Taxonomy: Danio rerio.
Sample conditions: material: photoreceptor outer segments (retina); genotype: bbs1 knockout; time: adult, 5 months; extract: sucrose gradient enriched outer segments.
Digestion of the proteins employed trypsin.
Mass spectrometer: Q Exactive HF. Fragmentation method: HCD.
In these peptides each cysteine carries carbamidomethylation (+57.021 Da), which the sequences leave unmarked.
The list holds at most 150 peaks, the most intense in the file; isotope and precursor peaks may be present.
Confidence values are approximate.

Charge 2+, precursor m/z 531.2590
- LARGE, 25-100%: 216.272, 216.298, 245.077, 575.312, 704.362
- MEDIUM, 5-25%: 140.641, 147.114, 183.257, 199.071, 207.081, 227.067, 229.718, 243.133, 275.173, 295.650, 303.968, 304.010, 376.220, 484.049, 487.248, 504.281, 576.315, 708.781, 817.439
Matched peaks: y1 147.11, y2 275.17, y3 376.22, y4 504.28, y5 575.31, y6 704.36, y7 817.44, b2 245.08, y4-NH3 487.25, b2-H2O 227.07, internal LE 243.13, y5 M+1 576.32
Best match: EDLEAQTQK
How sure: 99%
Mods: none | Theoretical neutral mass: 1060.5037 Da | Mass error: -0.2 ppm | Species: Danio rerio